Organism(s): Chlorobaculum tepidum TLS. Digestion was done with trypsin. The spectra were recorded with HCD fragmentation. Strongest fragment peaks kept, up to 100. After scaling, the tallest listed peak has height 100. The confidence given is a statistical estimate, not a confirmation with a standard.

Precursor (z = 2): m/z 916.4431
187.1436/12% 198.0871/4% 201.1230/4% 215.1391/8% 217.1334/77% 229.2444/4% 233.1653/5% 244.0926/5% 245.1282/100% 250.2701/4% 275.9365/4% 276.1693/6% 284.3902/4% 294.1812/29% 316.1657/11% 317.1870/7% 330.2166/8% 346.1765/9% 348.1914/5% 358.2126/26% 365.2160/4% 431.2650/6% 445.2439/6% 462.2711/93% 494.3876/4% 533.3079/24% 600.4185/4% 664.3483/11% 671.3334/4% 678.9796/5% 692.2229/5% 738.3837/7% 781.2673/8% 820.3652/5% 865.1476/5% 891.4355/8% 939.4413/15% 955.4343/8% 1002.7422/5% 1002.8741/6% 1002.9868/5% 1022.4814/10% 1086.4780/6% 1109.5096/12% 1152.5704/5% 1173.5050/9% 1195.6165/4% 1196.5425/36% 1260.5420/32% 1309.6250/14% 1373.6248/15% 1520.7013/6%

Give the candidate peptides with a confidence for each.
  LTPFISSM(ox)GSMMAPAFK - 90%
  LTPFISSMGSM(ox)MAPAFK - 10%
Localization is not certain.

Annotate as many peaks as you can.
[(187.1436, "a2"), (215.1391, "b2"), (276.1693, "y2-H2O"), (294.1812, "y2"), (316.1657, "int(PAF)"), (346.1765, "int(TPF)"), (348.1914, "y3-NH3"), (358.2126, "int(PFI)"), (365.2160, "y3"), (445.2439, "y4-NH3"), (462.2711, "y4"), (533.3079, "y5"), (664.3483, "y6"), (939.4413, "y9"), (1022.4814, "y10-CH4SO"), (1086.4780, "y10"), (1109.5096, "y11-CH4SO"), (1173.5050, "y11"), (1196.5425, "y12-CH4SO"), (1260.5420, "y12"), (1309.6250, "y13-CH4SO"), (1373.6248, "y13"), (1520.7013, "y14")]

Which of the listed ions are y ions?
y2, y3, y4, y5, y6, y9, y10, y11, y12, y13 and y14.

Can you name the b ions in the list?
b2.